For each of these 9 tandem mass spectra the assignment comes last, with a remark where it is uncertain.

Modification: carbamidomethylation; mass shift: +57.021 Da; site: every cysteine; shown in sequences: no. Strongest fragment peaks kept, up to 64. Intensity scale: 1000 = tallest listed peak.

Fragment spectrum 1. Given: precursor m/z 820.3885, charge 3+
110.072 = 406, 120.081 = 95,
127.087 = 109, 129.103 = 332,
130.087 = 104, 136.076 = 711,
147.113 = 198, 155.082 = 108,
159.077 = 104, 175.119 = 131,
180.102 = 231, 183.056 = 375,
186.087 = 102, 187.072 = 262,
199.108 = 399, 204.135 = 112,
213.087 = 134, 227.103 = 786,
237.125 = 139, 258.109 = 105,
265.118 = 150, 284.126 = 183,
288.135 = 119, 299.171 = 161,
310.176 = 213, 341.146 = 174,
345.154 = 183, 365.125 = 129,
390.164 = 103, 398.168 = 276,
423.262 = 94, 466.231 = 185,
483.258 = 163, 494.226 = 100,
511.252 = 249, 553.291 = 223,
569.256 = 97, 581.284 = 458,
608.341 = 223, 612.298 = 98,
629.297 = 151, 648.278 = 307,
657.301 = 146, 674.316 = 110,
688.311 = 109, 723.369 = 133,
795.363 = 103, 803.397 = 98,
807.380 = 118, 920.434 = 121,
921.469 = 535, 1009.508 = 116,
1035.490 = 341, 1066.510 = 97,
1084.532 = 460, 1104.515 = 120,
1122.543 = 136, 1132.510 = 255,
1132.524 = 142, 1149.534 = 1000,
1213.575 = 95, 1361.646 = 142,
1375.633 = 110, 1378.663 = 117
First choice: GPW(+3.99)VHPEIDNPEYTPDANLYK
Match confidence: probable, 85%
Also possible: anything else - unlikely, 15%
Calculated monoisotopic mass: 2458.1441 Da | Bonds covered: 14 of 20 | Measured neutral mass: 2458.144 Da
Peak labels:
147.113 → y1
310.176 → y2
423.262 → y3
608.341 → y5
723.369 → y6
921.469 → y8
1084.532 → y9
1213.575 → y10
155.082 → b2
345.154 → b3
581.284 → b5
807.380 → b7
1035.490 → b9
1149.534 → b10
1375.633 → b12
129.103 → y1-H2O
130.087 → y1-NH3
803.397 → y7-NH3
1132.510 → b10-NH3
127.087 → a2
553.291 → a5
159.077 → int. DA-CO
186.087 → int. AN
187.072 → int. DA
199.108 → int. TP
213.087 → int. PD
227.103 → int. PE
237.125 → int. YT-CO
265.118 → int. YT
284.126 → int. PDA
288.135 → int. PW(+3.99)
299.171 → int. ANL
341.146 → int. NPE
390.164 → int. PEY
398.168 → int. PDAN
511.252 → int. PDANL
569.256 → int. PEIDN
674.316 → int. PDANLY
110.072 → immonium H
136.076 → immonium Y

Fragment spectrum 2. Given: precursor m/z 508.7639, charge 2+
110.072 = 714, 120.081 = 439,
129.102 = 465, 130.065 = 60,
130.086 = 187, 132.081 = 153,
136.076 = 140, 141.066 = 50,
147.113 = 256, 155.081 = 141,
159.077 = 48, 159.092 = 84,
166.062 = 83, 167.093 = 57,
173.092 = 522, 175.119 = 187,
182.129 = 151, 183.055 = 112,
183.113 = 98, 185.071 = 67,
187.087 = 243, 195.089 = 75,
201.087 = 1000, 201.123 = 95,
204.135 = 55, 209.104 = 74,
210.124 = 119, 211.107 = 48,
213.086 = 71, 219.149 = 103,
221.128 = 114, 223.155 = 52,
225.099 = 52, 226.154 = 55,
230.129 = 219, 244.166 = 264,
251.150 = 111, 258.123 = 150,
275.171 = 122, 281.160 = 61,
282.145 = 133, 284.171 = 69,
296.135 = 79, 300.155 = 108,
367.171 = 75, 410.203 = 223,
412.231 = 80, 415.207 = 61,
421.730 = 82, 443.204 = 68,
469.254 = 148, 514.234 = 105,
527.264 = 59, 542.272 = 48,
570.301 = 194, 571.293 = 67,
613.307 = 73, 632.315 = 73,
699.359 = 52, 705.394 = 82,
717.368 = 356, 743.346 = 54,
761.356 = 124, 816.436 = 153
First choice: AEVFTGHAGK
Match confidence: confident, 99%
Calculated monoisotopic mass: 1015.5087 Da | Bonds covered: 8 of 9 | Measured neutral mass: 1015.513 Da
Peak labels:
147.113 → y1
204.135 → y2
275.171 → y3
412.231 → y4
469.254 → y5
570.301 → y6
717.368 → y7
816.436 → y8
201.087 → b2
300.155 → b3
129.102 → y1-H2O
130.086 → y1-NH3
699.359 → y7-H2O
282.145 → b3-H2O
173.092 → a2
141.066 → int. TG-H2O
159.077 → int. TG
167.093 → int. GH-CO
195.089 → int. GH
209.104 → int. HA
296.135 → int. TGH
367.171 → int. TGHA
443.204 → int. FTGH
110.072 → immonium H
120.081 → immonium F

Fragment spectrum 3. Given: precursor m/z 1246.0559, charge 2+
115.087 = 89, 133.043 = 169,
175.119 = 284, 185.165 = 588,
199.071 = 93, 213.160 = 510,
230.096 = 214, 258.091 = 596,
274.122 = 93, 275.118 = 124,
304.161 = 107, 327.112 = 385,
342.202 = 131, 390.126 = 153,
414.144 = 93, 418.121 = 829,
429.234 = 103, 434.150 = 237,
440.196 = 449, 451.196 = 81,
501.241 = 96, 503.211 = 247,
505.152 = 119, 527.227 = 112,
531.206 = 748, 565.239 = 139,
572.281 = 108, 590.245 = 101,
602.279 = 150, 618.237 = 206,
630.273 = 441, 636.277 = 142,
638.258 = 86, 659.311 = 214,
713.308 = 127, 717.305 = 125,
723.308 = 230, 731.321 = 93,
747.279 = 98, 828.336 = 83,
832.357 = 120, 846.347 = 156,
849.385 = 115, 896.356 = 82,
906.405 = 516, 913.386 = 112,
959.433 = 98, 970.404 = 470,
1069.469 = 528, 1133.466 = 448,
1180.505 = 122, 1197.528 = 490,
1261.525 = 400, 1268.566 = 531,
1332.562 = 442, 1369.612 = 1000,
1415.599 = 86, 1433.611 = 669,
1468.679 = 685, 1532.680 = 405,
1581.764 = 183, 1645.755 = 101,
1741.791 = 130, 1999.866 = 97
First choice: LVESPCCIVTAQYGW(+3.99)SANM(+15.99)ER
Match confidence: probable, 90%
Calculated monoisotopic mass: 2490.0978 Da | Bonds covered: 17 of 20 | Measured neutral mass: 2490.097 Da
Peak labels:
175.119 → y1
304.161 → y2
451.196 → y3
565.239 → y4
636.277 → y5
723.308 → y6
913.386 → y7
970.404 → y8
1133.466 → y9
1261.525 → y10
1332.562 → y11
1433.611 → y12
717.305 → y12²⁺
1532.680 → y13
1645.755 → y14
213.160 → b2
342.202 → b3
429.234 → b4
846.347 → b7
959.433 → b8
501.241 → y4-CH4SO
572.281 → y5-CH4SO
659.311 → y6-CH4SO
849.385 → y7-CH4SO
896.356 → y7-NH3
906.405 → y8-CH4SO
1069.469 → y9-CH4SO
1197.528 → y10-CH4SO
1268.566 → y11-CH4SO
1369.612 → y12-CH4SO
1415.599 → y12-H2O
1468.679 → y13-CH4SO
1581.764 → y14-CH4SO
1741.791 → y15-CH4SO
1180.505 → y20-H2O²⁺
828.336 → b7-H2O
185.165 → a2
418.121 → int. PCC
434.150 → int. CCI
505.152 → int. SPCC
531.206 → int. PCCI
630.273 → int. PCCIV
731.321 → int. PCCIVT
133.043 → immonium C(cam)

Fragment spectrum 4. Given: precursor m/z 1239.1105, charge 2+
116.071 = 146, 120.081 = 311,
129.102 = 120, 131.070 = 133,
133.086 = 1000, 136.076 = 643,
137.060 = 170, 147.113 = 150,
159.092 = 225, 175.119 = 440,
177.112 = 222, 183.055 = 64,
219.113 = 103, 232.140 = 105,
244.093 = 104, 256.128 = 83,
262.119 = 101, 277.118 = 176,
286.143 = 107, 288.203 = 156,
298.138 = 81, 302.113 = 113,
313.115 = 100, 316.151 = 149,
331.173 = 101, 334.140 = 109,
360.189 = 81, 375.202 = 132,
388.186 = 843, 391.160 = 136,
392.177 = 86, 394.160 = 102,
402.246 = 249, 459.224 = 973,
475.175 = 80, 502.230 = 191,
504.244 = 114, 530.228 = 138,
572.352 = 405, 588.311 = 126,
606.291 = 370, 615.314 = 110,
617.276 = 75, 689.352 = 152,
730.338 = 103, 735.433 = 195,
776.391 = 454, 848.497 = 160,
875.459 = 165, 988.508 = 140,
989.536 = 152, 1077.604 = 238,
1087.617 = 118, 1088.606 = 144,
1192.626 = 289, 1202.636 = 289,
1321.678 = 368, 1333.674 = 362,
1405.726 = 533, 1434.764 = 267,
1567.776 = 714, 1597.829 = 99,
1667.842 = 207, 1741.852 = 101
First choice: ATLETYEVYAMDVLVSTGEGIGR isolated at M+3
Match confidence: confident, 99%
Calculated monoisotopic mass: 2473.2047 Da | Bonds covered: 11 of 22 | Measured neutral mass: 2476.206 Da (M+3 peak)
Peak labels:
175.119 → y1
232.140 → y2
402.246 → y4
588.311 → y6
689.352 → y7
776.391 → y8
875.459 → y9
1087.617 → y11
1202.636 → y12
1333.674 → y13
1567.776 → y15
244.093 → int. GEG
394.160 → int. ETY
459.224 → int. MDVL
136.076 → immonium Y

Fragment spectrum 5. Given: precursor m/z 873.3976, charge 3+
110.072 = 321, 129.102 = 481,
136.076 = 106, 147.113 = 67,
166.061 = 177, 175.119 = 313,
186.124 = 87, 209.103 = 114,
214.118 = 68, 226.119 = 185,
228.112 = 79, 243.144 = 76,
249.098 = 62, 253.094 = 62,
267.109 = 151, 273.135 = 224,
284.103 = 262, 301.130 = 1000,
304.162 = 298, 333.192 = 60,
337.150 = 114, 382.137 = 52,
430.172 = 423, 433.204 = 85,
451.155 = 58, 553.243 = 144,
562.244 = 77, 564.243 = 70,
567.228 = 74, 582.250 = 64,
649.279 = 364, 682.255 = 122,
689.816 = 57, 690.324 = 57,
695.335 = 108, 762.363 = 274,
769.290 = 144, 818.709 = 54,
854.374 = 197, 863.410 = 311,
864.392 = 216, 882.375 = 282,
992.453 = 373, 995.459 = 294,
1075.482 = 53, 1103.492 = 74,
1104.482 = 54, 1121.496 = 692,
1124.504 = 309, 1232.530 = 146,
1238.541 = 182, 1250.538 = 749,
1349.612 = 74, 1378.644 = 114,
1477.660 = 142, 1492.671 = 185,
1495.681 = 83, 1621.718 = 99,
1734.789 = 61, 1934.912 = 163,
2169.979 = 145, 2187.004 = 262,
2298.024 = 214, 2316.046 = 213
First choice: YHEHDSLLENKEEETLSEEER isolated at M+2
Match confidence: confident, 99%
Calculated monoisotopic mass: 2615.1623 Da | Bonds covered: 19 of 20 | Measured neutral mass: 2617.171 Da (M+2 peak)
Peak labels:
175.119 → y1
304.162 → y2
433.204 → y3
562.244 → y4
649.279 → y5
762.363 → y6
863.410 → y7
992.453 → y8
1121.496 → y9
1250.538 → y10
1378.644 → y11
689.816 → y11²⁺
1492.671 → y12
1621.718 → y13
1734.789 → y14
1934.912 → y16
2187.004 → y18
2316.046 → y19
301.130 → b2
430.172 → b3
567.228 → b4
682.255 → b5
769.290 → b6
882.375 → b7
995.459 → b8
1124.504 → b9
1238.541 → b10
1495.681 → b12
1103.492 → y9-H2O
1232.530 → y10-H2O
2169.979 → y18-NH3
2298.024 → y19-H2O
1349.612 → b11-NH3
1477.660 → b12-H2O
273.135 → a2
854.374 → a7
243.144 → int. NK
249.098 → int. HE-H2O
253.094 → int. HD
267.109 → int. HE
382.137 → int. EHD
110.072 → immonium H
136.076 → immonium Y
690.324 → y11²⁺ iso1

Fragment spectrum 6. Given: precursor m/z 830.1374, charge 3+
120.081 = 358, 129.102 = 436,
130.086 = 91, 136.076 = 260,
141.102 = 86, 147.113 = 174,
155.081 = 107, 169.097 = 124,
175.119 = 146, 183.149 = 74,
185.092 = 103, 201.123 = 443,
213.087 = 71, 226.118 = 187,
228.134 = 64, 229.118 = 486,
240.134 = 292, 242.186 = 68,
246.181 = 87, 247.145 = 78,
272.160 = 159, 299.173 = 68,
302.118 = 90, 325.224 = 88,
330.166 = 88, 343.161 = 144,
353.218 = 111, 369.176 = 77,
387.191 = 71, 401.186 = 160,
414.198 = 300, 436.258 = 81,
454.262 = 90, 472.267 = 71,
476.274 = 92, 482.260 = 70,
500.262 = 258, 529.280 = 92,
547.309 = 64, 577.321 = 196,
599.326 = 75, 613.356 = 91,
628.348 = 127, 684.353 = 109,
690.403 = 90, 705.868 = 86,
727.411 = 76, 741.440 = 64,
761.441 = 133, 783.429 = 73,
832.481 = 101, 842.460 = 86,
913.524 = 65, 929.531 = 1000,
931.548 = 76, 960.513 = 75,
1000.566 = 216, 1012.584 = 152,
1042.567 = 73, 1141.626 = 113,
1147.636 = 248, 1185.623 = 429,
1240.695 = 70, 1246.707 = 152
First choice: VETGILKPGM(+15.99)VVVFAPAAITTEVK isolated at M+2
Match confidence: likely, 75%
Also possible: VETGILKP(+15.99)GMVVVFAPAAITTEVK isolated at M+2 - unlikely, 20%
Measured neutral mass: 2487.390 Da (M+2 peak)
Peak labels for the first candidate:
147.113 → y1
246.181 → y2
476.274 → y4
577.321 → y5
690.403 → y6
761.441 → y7
832.481 → y8
929.531 → y9
1000.566 → y10
1147.636 → y11
1246.707 → y12
229.118 → b2
330.166 → b3
387.191 → b4
613.356 → b6
1042.567 → b10
1141.626 → b11
1240.695 → b12
129.102 → y1-H2O
130.086 → y1-NH3
369.176 → b4-H2O
482.260 → b5-H2O
201.123 → a2
141.102 → int. AP-CO
155.081 → int. PG
169.097 → int. AP
240.134 → int. APA
242.186 → int. LK
247.145 → int. VF
272.160 → int. TGI
302.118 → int. PGM(+15.99)
353.218 → int. PAAI
401.186 → int. PGM(+15.99)V
599.326 → int. PGM(+15.99)VVV
120.081 → immonium F

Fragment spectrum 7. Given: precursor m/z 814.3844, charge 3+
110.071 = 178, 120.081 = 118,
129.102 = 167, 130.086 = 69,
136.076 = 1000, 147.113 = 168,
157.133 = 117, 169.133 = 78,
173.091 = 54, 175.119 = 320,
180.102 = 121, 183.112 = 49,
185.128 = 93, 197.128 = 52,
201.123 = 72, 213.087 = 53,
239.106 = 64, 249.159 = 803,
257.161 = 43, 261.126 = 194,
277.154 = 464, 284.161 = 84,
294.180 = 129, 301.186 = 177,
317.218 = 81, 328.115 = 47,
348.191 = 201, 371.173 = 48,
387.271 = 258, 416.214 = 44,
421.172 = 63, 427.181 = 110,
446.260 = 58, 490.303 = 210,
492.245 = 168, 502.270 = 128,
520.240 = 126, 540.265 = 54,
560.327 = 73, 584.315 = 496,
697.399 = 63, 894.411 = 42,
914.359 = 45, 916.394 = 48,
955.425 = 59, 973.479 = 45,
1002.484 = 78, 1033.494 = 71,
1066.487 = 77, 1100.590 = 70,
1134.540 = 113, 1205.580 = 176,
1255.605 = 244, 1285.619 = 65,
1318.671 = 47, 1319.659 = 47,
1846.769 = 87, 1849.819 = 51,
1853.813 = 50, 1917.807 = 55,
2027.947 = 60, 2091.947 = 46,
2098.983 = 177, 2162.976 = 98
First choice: YLALESM(+15.99)CHLATSEFSHEAVK isolated at M+2
Match confidence: probable, 95%
Calculated monoisotopic mass: 2438.1246 Da | Bonds covered: 10 of 20 | Measured neutral mass: 2440.131 Da (M+2 peak)
Peak labels:
147.113 → y1
317.218 → y3
446.260 → y4
1033.494 → y9
1134.540 → y10
1205.580 → y11
1318.671 → y12
1849.819 → y16
2091.947 → y18
2162.976 → y19
277.154 → b2
348.191 → b3
129.102 → y1-H2O
130.086 → y1-NH3
2027.947 → y18-CH4SO
2098.983 → y19-CH4SO
249.159 → a2
157.133 → int. LA-CO
173.091 → int. AT
185.128 → int. LA
110.071 → immonium H
120.081 → immonium F
136.076 → immonium Y

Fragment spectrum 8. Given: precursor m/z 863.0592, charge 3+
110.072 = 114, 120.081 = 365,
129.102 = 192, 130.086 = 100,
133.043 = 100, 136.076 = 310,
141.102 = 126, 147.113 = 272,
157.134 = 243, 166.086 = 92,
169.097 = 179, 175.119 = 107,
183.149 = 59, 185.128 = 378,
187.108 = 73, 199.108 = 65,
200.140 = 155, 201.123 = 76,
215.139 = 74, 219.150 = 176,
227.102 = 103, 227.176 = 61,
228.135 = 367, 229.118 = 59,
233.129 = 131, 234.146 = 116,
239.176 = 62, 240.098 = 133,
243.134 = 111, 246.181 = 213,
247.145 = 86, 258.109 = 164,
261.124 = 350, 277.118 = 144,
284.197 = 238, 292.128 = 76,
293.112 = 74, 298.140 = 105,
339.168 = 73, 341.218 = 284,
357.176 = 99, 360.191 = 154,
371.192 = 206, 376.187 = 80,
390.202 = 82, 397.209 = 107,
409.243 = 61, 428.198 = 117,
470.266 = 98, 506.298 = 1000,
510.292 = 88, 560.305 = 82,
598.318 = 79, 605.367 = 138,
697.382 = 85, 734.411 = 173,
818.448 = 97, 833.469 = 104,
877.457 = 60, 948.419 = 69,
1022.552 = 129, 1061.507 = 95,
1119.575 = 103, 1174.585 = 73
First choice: ALVFELCCNDEDGNDVEVPYVK isolated at M+2
Match confidence: confident, 99%
Calculated monoisotopic mass: 2584.1462 Da | Bonds covered: 11 of 21 | Measured neutral mass: 2586.156 Da (M+2 peak)
Peak labels:
147.113 → y1
246.181 → y2
409.243 → y3
506.298 → y4
605.367 → y5
734.411 → y6
833.469 → y7
1119.575 → y10
185.128 → b2
284.197 → b3
560.305 → b5
129.102 → y1-H2O
130.086 → y1-NH3
157.134 → a2
360.191 → int. VPY
376.187 → int. VFE
390.202 → int. FEL
120.081 → immonium F
133.043 → immonium C(cam)
136.076 → immonium Y

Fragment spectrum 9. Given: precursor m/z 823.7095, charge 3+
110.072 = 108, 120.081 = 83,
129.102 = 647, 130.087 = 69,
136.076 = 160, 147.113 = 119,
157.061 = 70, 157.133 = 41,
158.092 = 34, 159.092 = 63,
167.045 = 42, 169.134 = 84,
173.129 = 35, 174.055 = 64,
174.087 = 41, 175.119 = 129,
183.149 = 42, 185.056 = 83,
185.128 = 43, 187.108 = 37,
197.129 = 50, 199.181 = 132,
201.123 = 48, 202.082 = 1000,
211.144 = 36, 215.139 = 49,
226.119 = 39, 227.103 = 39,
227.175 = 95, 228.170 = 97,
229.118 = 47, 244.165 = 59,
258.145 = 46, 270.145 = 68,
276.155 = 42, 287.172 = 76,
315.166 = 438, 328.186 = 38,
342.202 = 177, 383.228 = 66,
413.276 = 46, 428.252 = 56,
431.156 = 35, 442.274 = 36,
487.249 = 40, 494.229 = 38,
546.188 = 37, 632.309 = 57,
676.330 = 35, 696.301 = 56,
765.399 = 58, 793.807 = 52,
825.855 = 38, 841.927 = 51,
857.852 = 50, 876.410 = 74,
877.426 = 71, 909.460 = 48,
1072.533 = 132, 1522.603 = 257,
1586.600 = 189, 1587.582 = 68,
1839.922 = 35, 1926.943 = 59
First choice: SNIILDVKPW(+31.99)DDETDMAAM(+15.99)EK
Match confidence: unlikely, 30%
Also possible: anything else - likely, 70%
Measured neutral mass: 2468.107 Da
Peak labels:
147.113 → y1
276.155 → y2
494.229 → y4
696.301 → y6
1586.600 → y13
793.807 → y13²⁺
857.852 → y14²⁺
202.082 → b2
315.166 → b3
428.252 → b4
129.102 → y1-H2O
130.087 → y1-NH3
258.145 → y2-H2O
632.309 → y6-CH4SO
1522.603 → y13-CH4SO
825.855 → y14-CH4SO²⁺
185.056 → b2-NH3
174.087 → a2
287.172 → a3
328.186 → int. LDV
342.202 → int. ILD
431.156 → int. PW(+31.99)D
159.092 → immonium W

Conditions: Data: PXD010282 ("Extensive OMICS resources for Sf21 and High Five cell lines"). The study covers Spodoptera frugiperda and Trichoplusia ni. Protein digestion was performed with trypsin. Processing: isotope clusters collapsed and converted to charge 1; other peaks left as measured.